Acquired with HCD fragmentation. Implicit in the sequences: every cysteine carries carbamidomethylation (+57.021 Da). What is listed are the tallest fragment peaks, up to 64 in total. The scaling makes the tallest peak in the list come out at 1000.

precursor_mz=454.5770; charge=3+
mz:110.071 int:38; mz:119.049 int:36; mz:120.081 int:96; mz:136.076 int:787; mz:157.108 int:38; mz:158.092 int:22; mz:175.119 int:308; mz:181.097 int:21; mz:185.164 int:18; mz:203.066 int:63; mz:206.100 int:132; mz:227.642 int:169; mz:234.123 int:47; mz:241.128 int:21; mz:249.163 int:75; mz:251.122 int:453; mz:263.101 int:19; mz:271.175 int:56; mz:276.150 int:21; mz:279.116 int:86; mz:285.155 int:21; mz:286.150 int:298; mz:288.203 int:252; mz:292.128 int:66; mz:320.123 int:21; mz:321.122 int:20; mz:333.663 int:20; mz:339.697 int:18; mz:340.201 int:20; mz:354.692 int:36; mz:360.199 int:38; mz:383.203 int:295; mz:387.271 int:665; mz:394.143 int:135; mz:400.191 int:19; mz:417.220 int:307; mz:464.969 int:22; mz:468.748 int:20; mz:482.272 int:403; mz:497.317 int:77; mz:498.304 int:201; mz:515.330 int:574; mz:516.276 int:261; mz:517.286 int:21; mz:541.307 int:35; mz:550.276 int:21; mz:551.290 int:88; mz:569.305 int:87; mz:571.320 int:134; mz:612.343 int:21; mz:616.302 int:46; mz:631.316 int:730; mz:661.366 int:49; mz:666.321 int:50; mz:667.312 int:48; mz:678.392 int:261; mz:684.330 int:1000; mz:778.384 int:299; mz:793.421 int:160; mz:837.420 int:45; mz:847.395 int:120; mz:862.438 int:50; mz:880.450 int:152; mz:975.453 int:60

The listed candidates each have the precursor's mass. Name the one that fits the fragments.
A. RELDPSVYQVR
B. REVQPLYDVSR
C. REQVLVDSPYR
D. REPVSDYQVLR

(D)
How many b and y ions match? 2 for A, 2 for B, 2 for C and 16 for D.

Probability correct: 99%
Ion assignments:
136.08 Imm-Y
157.11 y1-18
158.09 y1-17
175.12 y1
203.07 internal-SD
271.18 y2-17
276.15 b5-18^2
285.16 b5^2
286.15 b2
288.20 y2
292.13 internal-YQ
333.66 b6-18^2
339.70 y5^2
383.20 b3
387.27 y3
482.27 b4
497.32 y4-18
498.30 y4-17
515.33 y4
541.31 a5
551.29 b5-18
569.31 b5
661.37 y5-17
666.32 b6-18
678.39 y5
684.33 b6
793.42 y6
847.40 b7
862.44 y7-18
880.45 y7
975.45 b8